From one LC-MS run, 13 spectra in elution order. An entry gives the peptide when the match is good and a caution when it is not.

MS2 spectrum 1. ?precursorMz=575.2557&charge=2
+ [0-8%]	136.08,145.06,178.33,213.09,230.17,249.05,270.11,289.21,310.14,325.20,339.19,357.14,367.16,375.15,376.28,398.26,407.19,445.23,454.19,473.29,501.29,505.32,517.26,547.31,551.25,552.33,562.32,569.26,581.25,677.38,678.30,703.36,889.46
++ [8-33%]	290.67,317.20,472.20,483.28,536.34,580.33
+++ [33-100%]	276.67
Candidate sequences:
1) [+229.1629]-SPS[+79.9663]PPPDGS (98%)
PTMs: a TMT 6/10/11-plex tag on the N-terminus and phosphorylation on S3
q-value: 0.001
Protein's organism: Mus musculus
Peak identities: y4 (375.15) | y5 (472.20) | y6 (569.26) | b1 (317.20) | b3 (581.25) | b4 (678.30) | y2-H2O (145.06) | y4-H2O (357.14) | y5-H2O (454.19) | y6-H2O (551.25) | b3-H3PO4 (483.28) | b4-H3PO4 (580.33) | b5-H3PO4 (677.38) | b7-H3PO4 (889.46) | a1 (289.21) | internal PDG (270.11) | internal PPD (310.14) | internal PPDG (367.16) | internal PPPD (407.19) | cleaved tag (230.17)

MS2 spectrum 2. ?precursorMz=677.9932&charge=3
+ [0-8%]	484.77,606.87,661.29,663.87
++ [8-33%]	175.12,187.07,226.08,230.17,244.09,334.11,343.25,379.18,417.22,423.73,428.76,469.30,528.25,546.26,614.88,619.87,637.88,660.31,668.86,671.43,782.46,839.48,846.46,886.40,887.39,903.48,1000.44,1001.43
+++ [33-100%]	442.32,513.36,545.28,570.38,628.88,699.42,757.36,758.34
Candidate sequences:
1) [+229.1629]-LVAGEM[+15.9949]GQNEPDQGGQR with an M+1 precursor (60%)
2) [+229.1629]-LVAGEM[+15.9949]GQ[+0.9840]NEPDQGGQR (15%)
3) [+229.1629]-LVAGEM[+15.9949]GQN[+0.9840]EPDQGGQR (15%)
Protein's organism: Mus musculus
Peak identities (best match): y1 (175.12) | y4 (417.22) | y5 (545.28) | y6 (660.31) | y7 (757.36) | y7++ (379.18) | y8 (886.40) | y9 (1000.44) | b1 (343.25) | b2 (442.32) | b3 (513.36) | b4 (570.38) | b5 (699.42) | b6 (846.46) | b7 (903.48) | y5-NH3 (528.25) | b6-CH4SO (782.46) | b7-CH4SO (839.48) | a5 (671.43) | internal GE (187.07) | internal NE-H2O (226.08) | internal NE (244.09) | internal GEM[+15.9949] (334.11) | cleaved tag (230.17)

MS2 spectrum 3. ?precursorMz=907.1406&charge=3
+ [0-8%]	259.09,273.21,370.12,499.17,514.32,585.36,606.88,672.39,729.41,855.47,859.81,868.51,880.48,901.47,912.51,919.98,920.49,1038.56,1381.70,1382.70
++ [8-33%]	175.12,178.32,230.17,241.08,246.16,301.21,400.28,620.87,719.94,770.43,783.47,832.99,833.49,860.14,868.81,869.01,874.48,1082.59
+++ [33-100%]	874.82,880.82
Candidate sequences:
1) [+229.1629]-AVNASGPGK[+229.1629]PSDTS[+79.9663]EPVLVEAR (70%)
2) [+229.1629]-AVNASGPGK[+229.1629]PSDT[+79.9663]SEPVLVEAR (25%)
The doubt is over which residue is modified.
Protein's organism: Mus musculus
Peak identities (best match): y1 (175.12) | y2 (246.16) | y7 (783.47) | y8 (912.51) | b1 (301.21) | b2 (400.28) | b3 (514.32) | b4 (585.36) | b5 (672.39) | b6 (729.41) | b9++ (620.87) | b12++ (770.43) | y10-H3PO4 (1082.59) | y13-H3PO4 (1381.70) | b14-H3PO4++ (855.47) | b15-H3PO4++ (919.98) | a1 (273.21) | precursor-H3PO4+++ (874.48) | precursor-NH3+++ (901.47) | cleaved tag (230.17) | b15-H3PO4++ 13C (920.49) | y13-H3PO4 13C (1382.70)

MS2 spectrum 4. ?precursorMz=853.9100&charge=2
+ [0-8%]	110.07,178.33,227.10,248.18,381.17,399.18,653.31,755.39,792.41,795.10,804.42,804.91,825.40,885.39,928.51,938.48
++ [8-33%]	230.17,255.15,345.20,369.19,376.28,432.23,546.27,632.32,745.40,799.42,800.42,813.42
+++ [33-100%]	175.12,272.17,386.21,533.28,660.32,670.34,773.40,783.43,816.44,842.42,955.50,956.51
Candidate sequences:
1) [+229.1629]-DSNNLC[+45.9877]LHFNPR with an M+2 precursor (99%)
PTMs: a TMT 6/10/11-plex tag on the N-terminus and methylthio (MMTS) blocking on C6
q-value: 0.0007
Protein's organism: Mus musculus
Peak identities: y1 (175.12) | y2 (272.17) | y3 (386.21) | y4 (533.28) | y5 (670.34) | y6 (783.43) | b1 (345.20) | b2 (432.23) | b3 (546.27) | b4 (660.32) | b5 (773.40) | y2-NH3 (255.15) | y3-NH3 (369.19) | y5-NH3 (653.31) | b5-H2O (755.39) | a4 (632.32) | a5 (745.40) | internal HFN (399.18) | immonium H (110.07) | cleaved tag (230.17)

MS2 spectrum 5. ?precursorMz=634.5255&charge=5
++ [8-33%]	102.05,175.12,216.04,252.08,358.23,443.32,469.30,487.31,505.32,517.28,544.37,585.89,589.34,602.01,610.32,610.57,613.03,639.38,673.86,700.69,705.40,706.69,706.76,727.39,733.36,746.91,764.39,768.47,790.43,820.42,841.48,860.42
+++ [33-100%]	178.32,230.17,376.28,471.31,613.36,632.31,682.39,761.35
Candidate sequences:
1) [+229.1629]-GTEDEVEK[+229.1629]Y[+79.9663]SESVK[+229.1629]DAQ[+0.9840]EK[+229.1629] (90%)
PTMs: a TMT 6/10/11-plex tag on the N-terminus, a TMT 6/10/11-plex tag on K8, phosphorylation on Y9, a TMT 6/10/11-plex tag on K14, deamidation on Q17 and a TMT 6/10/11-plex tag on K19
Protein's organism: Mus musculus
Peak identities: y1 (376.28) | y2 (505.32) | y4 (705.40) | y5 (820.42) | y6++ (589.34) | y8++ (682.39) | y9++ (746.91) | y10++ (790.43) | y12+++ (727.39) | b3 (517.28) | b4 (632.31) | b5 (761.35) | b6 (860.42) | b8++ (673.86) | y2-H2O (487.31) | a5 (733.36) | internal SVK[+229.1629] (544.37) | immonium E (102.05) | immonium Y(ph) (216.04) | cleaved tag (230.17)

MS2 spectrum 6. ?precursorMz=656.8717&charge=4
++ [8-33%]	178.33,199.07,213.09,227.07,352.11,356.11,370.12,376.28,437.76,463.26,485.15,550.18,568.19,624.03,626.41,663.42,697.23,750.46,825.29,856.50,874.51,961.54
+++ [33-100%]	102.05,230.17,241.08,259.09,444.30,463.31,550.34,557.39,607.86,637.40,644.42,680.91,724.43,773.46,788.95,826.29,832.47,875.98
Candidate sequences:
1) [+229.1629]-TLLSETSSQ[-17.0265]SSK[+229.1629]SPSLSSK[+229.1629] (70%)
Peak identities: y1 (376.28) | y2 (463.31) | y3 (550.34) | y4 (663.42) | y5 (750.46) | y11++ (788.95) | y12++ (832.47) | y13++ (875.98) | b2 (444.30) | b3 (557.39) | b4 (644.42) | b5 (773.46) | b6 (874.51) | b7 (961.54) | y8-H2O++ (637.40) | y9-H2O++ (680.91) | y10-H2O++ (724.43) | b4-H2O (626.41) | b6-H2O (856.50) | internal SQ[-17.0265] (199.07) | immonium E (102.05) | cleaved tag (230.17)

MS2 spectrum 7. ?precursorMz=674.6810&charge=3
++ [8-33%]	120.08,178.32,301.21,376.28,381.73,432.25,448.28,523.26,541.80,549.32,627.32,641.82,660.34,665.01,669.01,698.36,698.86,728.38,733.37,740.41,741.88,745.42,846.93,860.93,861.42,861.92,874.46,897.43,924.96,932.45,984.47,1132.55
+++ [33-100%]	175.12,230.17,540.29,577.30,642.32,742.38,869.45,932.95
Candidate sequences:
1) [+229.1629]-AFTGREFDELSPS[-18.0106]AQR (85%)
PTMs: a TMT 6/10/11-plex tag on the N-terminus and dehydration on S13
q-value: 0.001
Protein's organism: Mus musculus
Peak identities: y1 (175.12) | y5 (540.29) | y6 (627.32) | y7 (740.41) | y8 (869.45) | y9 (984.47) | y15++ (861.42) | b1 (301.21) | b2 (448.28) | b3 (549.32) | b5++ (381.73) | b8++ (577.30) | b9++ (641.82) | b10++ (698.36) | b11++ (741.88) | y5-NH3 (523.26) | b5-NH3 (745.42) | b6-NH3 (874.46) | precursor-NH3+++ (669.01) | immonium F (120.08) | cleaved tag (230.17) | b9++ 13C (642.32) | b10++ 13C (698.86) | b11++ 13C (742.38) | y15++ 13C (861.92)

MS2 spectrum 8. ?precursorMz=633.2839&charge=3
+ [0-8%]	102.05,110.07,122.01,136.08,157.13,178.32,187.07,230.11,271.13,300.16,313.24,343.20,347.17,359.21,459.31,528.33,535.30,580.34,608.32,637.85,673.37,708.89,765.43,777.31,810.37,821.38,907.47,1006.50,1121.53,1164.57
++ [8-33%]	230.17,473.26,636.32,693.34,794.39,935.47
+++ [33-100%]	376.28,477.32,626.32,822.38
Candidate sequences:
1) [+229.1629]-ENYGELADC[+47.9847]C[+45.9877]TK[+229.1629] (90%)
PTMs: a TMT 6/10/11-plex tag on the N-terminus, trioxidation on C9, methylthio (MMTS) blocking on C10 and a TMT 6/10/11-plex tag on K12
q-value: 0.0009
Protein's organism: Mus musculus
Peak identities: y1 (376.28) | y2 (477.32) | y3 (626.32) | y4 (777.31) | b1 (359.21) | b2 (473.26) | b3 (636.32) | b4 (693.34) | b5 (822.38) | b6 (935.47) | b7 (1006.50) | b8 (1121.53) | y2-H2O (459.31) | a3 (608.32) | a5 (794.39) | a6 (907.47) | internal GE (187.07) | internal GEL (300.16) | immonium E (102.05) | immonium Y (136.08) | cleaved tag (230.17)

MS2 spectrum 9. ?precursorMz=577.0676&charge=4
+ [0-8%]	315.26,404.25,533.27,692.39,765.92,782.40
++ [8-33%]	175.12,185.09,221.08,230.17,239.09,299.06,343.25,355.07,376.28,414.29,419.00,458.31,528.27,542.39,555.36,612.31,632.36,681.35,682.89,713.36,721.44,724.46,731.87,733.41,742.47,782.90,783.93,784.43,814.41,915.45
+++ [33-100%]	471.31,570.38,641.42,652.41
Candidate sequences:
1) [+229.1629]-IAGVATTTSLRADS[+79.9663]PPAVIR (95%)
PTMs: a TMT 6/10/11-plex tag on the N-terminus and phosphorylation on S14
Protein's organism: Mus musculus
Peak identities: y1 (175.12) | y4 (458.31) | y5 (555.36) | y6 (652.41) | y12++ (681.35) | y13++ (731.87) | y14++ (782.40) | b1 (343.25) | b2 (414.29) | b3 (471.31) | b4 (570.38) | b5 (641.42) | b6 (742.47) | y7-H3PO4 (721.44) | y12-H3PO4++ (632.36) | y13-H3PO4++ (682.89) | y14-H3PO4++ (733.41) | y15-H3PO4++ (783.93) | b6-H2O (724.46) | a1 (315.26) | a4 (542.39) | cleaved tag (230.17) | y14++ 13C (782.90) | y15-H3PO4++ 13C (784.43)

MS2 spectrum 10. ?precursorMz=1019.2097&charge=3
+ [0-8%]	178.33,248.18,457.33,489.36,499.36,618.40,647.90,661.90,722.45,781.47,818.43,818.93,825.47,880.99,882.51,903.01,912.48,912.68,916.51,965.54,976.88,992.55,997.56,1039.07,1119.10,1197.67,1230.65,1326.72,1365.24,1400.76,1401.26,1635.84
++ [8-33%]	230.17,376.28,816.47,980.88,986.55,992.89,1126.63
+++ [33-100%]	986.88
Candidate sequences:
1) [+229.1629]-LRPGS[+79.9663]GGEK[+229.1629]PPDEAPFTYQLK[+229.1629] with an M+1 precursor (90%)
PTMs: a TMT 6/10/11-plex tag on the N-terminus, phosphorylation on S5, a TMT 6/10/11-plex tag on K9 and a TMT 6/10/11-plex tag on K21
Protein's organism: Mus musculus
Peak identities: y1 (376.28) | y2 (489.36) | b2 (499.36) | b5-H3PO4 (722.45) | b8-H3PO4 (965.54) | b9-H3PO4++ (661.90) | b12-H3PO4++ (816.47) | b13-H3PO4++ (880.99) | b14-H3PO4++ (916.51) | cleaved tag (230.17)

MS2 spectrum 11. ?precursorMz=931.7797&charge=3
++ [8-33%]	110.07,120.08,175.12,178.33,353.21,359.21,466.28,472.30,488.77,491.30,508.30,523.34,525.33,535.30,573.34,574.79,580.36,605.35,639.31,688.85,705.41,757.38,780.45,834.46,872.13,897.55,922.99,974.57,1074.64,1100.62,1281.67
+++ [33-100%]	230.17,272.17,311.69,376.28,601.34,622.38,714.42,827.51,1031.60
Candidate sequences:
1) [+229.1629]-ELELLFGC[+45.9877]HVEGDAAET[+79.9663]PPRPR with an M+2 precursor (99%)
PTMs: a TMT 6/10/11-plex tag on the N-terminus, methylthio (MMTS) blocking on C8 and phosphorylation on T17
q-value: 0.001
Protein's organism: Mus musculus
Peak identities: y1 (175.12) | y2 (272.17) | y4 (525.33) | y5 (622.38) | y5++ (311.69) | b1 (359.21) | b2 (472.30) | b3 (601.34) | b4 (714.42) | b5 (827.51) | b6 (974.57) | b7 (1031.60) | y4-NH3 (508.30) | y5-NH3 (605.35) | y6-H3PO4 (705.41) | y6-H3PO4++ (353.21) | y7-H3PO4 (834.46) | y9-H3PO4++ (488.77) | y11-H3PO4++ (574.79) | y12-H3PO4++ (639.31) | y13-H3PO4++ (688.85) | y14-H3PO4++ (757.38) | a3 (573.34) | immonium H (110.07) | immonium F (120.08) | cleaved tag (230.17)

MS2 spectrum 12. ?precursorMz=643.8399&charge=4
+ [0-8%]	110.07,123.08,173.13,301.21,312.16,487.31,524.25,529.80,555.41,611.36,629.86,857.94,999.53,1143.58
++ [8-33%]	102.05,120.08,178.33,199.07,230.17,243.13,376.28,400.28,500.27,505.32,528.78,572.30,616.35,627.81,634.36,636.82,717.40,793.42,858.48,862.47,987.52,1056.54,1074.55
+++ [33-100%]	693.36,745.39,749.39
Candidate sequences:
1) [+229.1629]-AVSEEIESILQ[+0.9840]SGHLDEEK[+229.1629] (99%)
PTMs: a TMT 6/10/11-plex tag on the N-terminus, deamidation on Q11 and a TMT 6/10/11-plex tag on K19
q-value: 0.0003
Protein's organism: Mus musculus
Peak identities: y1 (376.28) | y2 (505.32) | y3 (634.36) | y4 (749.39) | y5 (862.47) | y6 (999.53) | y6++ (500.27) | y7 (1056.54) | y7++ (528.78) | y8 (1143.58) | y8++ (572.30) | y9++ (636.82) | y10++ (693.36) | y12++ (793.42) | y13++ (857.94) | b1 (301.21) | b2 (400.28) | b3 (487.31) | b4 (616.35) | b5 (745.39) | b6 (858.48) | b7 (987.52) | b8 (1074.55) | y9-H2O++ (627.81) | a5 (717.40) | internal EI (243.13) | immonium E (102.05) | immonium H (110.07) | cleaved tag (230.17)

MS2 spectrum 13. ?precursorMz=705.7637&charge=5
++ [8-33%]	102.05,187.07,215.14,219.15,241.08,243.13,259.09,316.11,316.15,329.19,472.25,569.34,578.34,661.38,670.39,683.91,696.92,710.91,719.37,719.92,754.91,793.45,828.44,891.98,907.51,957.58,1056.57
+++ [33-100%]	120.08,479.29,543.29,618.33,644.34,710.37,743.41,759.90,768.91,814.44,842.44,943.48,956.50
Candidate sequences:
1) [+229.1629]-AEK[+229.1629]TS[+79.9663]PTPSVFVELGEEELEAVTARPEA (80%)
2) [+229.1629]-AEK[+229.1629]T[+79.9663]SPTPSVFVELGEEELEAVTARPEA (15%)
The doubt is over which residue is modified.
Protein's organism: Mus musculus
Peak identities (best match): y3 (316.15) | y4 (472.25) | y5 (543.29) | y6 (644.34) | y7 (743.41) | y8 (814.44) | y9 (943.48) | y10 (1056.57) | b9++ (719.37) | b10++ (768.91) | b11++ (842.44) | b12++ (891.98) | b13++ (956.50) | b5-H3PO4 (957.58) | b5-H3PO4++ (479.29) | b7-H3PO4++ (578.34) | b7-H2O++ (618.33) | b9-H3PO4++ (670.39) | b9-H2O++ (710.37) | b10-H3PO4++ (719.92) | b10-H2O++ (759.90) | b11-H3PO4++ (793.45) | b13-H3PO4++ (907.51) | internal GE (187.07) | internal EL-CO (215.14) | internal EE-H2O (241.08) | internal EL (243.13) | internal EE (259.09) | internal GEE (316.11) | internal TAR (329.19) | immonium E (102.05) | immonium F (120.08)

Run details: The origin of the sample is Mus musculus. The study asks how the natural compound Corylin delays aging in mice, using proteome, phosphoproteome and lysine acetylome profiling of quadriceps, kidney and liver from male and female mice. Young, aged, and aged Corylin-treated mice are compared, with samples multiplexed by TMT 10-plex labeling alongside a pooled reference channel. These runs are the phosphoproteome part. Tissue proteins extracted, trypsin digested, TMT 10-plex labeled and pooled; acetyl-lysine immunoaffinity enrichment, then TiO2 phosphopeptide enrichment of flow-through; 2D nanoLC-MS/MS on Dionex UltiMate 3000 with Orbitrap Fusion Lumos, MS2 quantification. Sample details: strain: C57BL/6J; material: quadriceps muscle; extract: TiO2 phosphopeptide enrichment (acetyl-lysine flow-through); sex: male; mixed groups: young, aged, aged + Corylin, pooled reference. The protease used was trypsin. The measurements were made on Orbitrap Fusion Lumos.